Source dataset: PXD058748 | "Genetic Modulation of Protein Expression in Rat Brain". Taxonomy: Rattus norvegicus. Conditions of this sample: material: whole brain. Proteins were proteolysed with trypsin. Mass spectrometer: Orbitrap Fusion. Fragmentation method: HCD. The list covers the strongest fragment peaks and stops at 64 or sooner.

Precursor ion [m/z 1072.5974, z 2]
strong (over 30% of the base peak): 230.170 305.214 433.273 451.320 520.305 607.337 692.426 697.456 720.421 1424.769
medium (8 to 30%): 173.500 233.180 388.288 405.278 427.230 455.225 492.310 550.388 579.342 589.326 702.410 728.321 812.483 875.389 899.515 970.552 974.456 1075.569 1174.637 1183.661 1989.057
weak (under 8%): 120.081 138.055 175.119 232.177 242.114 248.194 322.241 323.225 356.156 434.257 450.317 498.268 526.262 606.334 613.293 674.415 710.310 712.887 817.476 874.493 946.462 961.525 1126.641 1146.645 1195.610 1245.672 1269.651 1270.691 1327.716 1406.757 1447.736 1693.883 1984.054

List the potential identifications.
(tmtpro)-QSSLPGSGGVASDFVK(tmtpro)
How sure: 99%

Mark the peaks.
ion	m/z
imm(F)	120.081
int. PGS	242.114
cleaved tag	305.214
int. PGSGG	356.156
a1	405.278
b1	433.273
y1	451.320
int. PGSGGV	455.225
a2	492.310
b2	520.305
y2	550.388
a3	579.342
b3-18	589.326
b3	607.337
a4	692.426
y3	697.456
b4-18	702.410
y12^2	712.887
b4	720.421
y4	812.483
b5	817.476
b6	874.493
y5	899.515
b7	961.525
y6	970.552
b9	1075.569
y8	1126.641
a10	1146.645
b10	1174.637
y9	1183.661
b11	1245.672
y10	1270.691
y11	1327.716
y12-18	1406.757
y12	1424.769
b13	1447.736
b15	1693.883

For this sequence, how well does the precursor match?
Computed m/z 1072.5958, giving +1.5 ppm error.

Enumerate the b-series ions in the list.
b1, b2, b3, b4, b5, b6, b7, b9, b10, b11, b13 and b15.